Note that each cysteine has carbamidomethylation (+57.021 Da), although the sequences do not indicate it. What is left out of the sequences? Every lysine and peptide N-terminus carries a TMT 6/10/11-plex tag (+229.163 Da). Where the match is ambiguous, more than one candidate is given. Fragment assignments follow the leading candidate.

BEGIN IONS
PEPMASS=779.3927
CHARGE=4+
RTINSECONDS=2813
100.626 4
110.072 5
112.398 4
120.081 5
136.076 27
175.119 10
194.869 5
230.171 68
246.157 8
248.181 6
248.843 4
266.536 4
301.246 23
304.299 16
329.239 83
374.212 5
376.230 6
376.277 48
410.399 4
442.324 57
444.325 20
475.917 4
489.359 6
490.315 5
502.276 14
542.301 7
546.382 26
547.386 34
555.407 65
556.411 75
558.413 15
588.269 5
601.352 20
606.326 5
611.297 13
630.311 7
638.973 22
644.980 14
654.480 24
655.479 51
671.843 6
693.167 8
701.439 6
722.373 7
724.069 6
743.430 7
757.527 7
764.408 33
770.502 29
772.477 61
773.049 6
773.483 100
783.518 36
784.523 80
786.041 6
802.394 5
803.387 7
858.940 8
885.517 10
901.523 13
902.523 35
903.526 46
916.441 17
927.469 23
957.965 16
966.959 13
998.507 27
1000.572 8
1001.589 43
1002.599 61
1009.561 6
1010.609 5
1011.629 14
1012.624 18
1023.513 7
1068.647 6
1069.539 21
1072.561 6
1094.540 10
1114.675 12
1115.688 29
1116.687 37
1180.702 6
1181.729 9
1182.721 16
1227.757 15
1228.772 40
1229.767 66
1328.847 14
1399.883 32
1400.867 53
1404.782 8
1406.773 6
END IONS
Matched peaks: 175.119 [y1], 246.157 [y2], 374.212 [y3], 502.276 [y4], 601.352 [y5], 764.408 [y6], 927.469 [y7], 998.507 [y8], 1069.539 [y9], 611.297 [b3], 542.301 [b5^2], 606.326 [b6^2], 671.843 [b7^2], 722.373 [b8^2], 802.394 [b9^2], 858.940 [b10^2], 916.441 [b11^2], 966.959 [b12^2], 644.980 [b12^3], 1023.513 [b13^2], 1094.540 [b15^2], 957.965 [b12-H2O^2], 110.072 [Imm-H], 136.076 [Imm-Y], 230.171 [whole tag]
Candidates, best first: {"DHEKDQMTCLDTLAAYYVQQAR": "high, 99%"}
Elemental formula: C128[13C]8H214N34[15N]2O43S2
Matched intensity: 20%
Looks chimeric with: VLIVEPEGIK (2+, m/z 778.00): 376.277 [y1], 442.324 [b2], 489.359 [y2], 546.382 [y3], 555.407 [b3], 654.480 [b4], 772.477 [y5], 783.518 [b5], 901.523 [y6]

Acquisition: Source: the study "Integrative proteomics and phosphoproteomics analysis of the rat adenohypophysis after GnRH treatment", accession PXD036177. The biological material was derived from Rattus norvegicus. The sample: material: adenohypophysis; multiplexed conditions: negative control and GnRH (gonadorelin) treated. Proteolysis: trypsin. Instrument = Q Exactive HF; fragmentation = HCD.